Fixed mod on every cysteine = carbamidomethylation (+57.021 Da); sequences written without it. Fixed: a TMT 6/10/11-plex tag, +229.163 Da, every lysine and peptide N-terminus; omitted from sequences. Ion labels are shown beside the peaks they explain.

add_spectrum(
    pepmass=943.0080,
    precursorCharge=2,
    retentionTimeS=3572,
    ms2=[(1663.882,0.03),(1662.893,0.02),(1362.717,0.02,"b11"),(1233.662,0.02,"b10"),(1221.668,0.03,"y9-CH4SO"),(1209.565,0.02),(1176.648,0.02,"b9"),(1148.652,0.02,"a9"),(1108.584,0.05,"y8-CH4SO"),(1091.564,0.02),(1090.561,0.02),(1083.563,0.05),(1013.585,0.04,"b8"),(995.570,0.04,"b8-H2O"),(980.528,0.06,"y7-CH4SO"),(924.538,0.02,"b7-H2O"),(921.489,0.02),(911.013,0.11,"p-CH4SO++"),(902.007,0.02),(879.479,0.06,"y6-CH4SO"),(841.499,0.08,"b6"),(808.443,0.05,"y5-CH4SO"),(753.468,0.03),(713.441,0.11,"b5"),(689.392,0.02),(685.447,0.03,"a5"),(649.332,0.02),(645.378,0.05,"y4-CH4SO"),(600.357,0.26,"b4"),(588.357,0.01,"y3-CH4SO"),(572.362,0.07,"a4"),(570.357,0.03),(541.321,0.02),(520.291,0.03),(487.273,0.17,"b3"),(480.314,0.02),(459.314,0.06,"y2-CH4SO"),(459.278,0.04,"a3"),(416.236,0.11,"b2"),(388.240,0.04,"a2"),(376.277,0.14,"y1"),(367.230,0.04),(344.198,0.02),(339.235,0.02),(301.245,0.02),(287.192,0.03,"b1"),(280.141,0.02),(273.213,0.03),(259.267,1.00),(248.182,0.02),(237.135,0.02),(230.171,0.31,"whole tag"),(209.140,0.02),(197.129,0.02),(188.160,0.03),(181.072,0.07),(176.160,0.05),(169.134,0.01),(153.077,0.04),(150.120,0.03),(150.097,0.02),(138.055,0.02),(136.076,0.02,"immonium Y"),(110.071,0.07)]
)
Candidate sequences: {"GEALIQTAYGEM[Oxidation]K": 0.99}
Calculated mass: 1884.0068 Da; Matched intensity: 52%; Backbone bonds with an ion: 11 of 12; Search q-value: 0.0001; Protein match: Transcription attenuation protein MtrB (mtrB, P19466); Protein positions: 59-71; Observed mass: 1884.001 Da

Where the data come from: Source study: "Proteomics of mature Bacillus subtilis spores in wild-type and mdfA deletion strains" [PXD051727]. The sample was prepared from Bacillus subtilis PY79. The sample: strain: PY79; material: mature spores; extract: high pH reversed-phase peptide fraction; fraction: 3. The enzyme used for digestion was trypsin. The measurements were made on Orbitrap Fusion.